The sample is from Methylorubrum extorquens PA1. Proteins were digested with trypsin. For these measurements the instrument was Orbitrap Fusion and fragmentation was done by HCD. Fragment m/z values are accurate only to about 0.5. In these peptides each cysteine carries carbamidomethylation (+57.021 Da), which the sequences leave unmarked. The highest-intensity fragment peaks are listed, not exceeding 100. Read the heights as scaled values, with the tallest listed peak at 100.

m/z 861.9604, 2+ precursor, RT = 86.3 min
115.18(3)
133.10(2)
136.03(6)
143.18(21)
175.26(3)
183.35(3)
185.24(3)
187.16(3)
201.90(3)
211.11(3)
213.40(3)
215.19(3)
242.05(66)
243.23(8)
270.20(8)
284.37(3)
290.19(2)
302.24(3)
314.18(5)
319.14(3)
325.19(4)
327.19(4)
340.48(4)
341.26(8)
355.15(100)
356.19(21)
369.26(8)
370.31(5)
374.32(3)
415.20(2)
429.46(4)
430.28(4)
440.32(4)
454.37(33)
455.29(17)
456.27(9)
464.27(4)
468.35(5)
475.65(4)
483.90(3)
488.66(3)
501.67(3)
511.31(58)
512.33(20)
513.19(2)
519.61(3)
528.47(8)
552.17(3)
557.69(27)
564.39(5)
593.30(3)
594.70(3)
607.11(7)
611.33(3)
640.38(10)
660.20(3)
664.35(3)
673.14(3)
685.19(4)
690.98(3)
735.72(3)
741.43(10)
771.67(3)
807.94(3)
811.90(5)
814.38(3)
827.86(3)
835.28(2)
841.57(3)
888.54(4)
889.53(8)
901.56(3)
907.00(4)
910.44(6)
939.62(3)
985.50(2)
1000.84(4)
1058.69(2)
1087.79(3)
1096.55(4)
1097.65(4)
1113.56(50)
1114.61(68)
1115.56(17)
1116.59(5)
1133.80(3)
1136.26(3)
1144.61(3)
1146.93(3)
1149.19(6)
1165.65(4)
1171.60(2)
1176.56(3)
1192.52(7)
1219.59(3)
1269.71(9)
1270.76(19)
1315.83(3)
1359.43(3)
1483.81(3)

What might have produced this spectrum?
  [Carbamyl]-VVLVGVPGAFTPACHR | strong, 90%

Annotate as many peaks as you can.
115.18 → a1
143.18 → b1
175.26 → y1
242.05 → b2
355.15 → b3
356.19 → b3+i
454.37 → b4
511.31 → b5
512.33 → b5+i
557.69 → y10(2+)
640.38 → y5
741.43 → y6
888.54 → y7
1096.55 → y10-NH3
1113.56 → y10
1269.71 → y12